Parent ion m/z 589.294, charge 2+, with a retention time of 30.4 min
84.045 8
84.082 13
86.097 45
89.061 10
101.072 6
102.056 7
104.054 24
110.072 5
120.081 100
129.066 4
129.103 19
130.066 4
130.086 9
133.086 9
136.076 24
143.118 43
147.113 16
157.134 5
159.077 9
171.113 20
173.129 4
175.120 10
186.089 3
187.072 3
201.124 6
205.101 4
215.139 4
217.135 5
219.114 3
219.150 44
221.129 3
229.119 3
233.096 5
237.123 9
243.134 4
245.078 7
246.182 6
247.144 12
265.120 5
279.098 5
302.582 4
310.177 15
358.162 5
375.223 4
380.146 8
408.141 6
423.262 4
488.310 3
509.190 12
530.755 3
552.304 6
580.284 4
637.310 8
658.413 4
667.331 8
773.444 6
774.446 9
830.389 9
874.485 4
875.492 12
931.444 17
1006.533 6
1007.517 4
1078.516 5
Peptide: VFTYDEIYK
Estimated probability: 99%
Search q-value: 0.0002
Measured neutral mass: 1176.573 Da
Fragment matches:
m/z 84.05: immonium E-H2O
m/z 84.08: immonium K-NH3
m/z 86.10: immonium L/I
m/z 102.06: immonium E
m/z 120.08: immonium F
m/z 129.10: y1-H2O
m/z 130.09: y1-NH3
m/z 136.08: immonium Y
m/z 147.11: y1
m/z 215.14: internal EI-CO
m/z 219.15: a2
m/z 237.12: internal TY-CO
m/z 243.13: internal EI
m/z 245.08: internal DE
m/z 247.14: b2
m/z 265.12: internal TY
m/z 279.10: internal YD
m/z 310.18: y2
m/z 358.16: internal DEI
m/z 380.15: internal TYD
m/z 408.14: internal YDE
m/z 423.26: y3
m/z 509.19: internal TYDE
m/z 530.76: y8-H2O^2
m/z 552.30: y4
m/z 580.28: precursor-H2O^2
m/z 667.33: y5
m/z 830.39: y6
m/z 931.44: y7
m/z 1078.52: y8

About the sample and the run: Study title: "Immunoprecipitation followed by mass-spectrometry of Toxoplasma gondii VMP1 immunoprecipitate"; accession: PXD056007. Source species: Toxoplasma gondii RH. Conditions of this sample: strain: RH TIR1; material: tachyzoites grown in human foreskin fibroblasts; genotype: VMP1 auxin-inducible degron, HA-tagged; treatment: no auxin (IAA); time: 48 h post-infection; extract: anti-HA immunoprecipitate. Cleavage enzyme: trypsin. MS instrument: Q Exactive HF | fragmentation: HCD.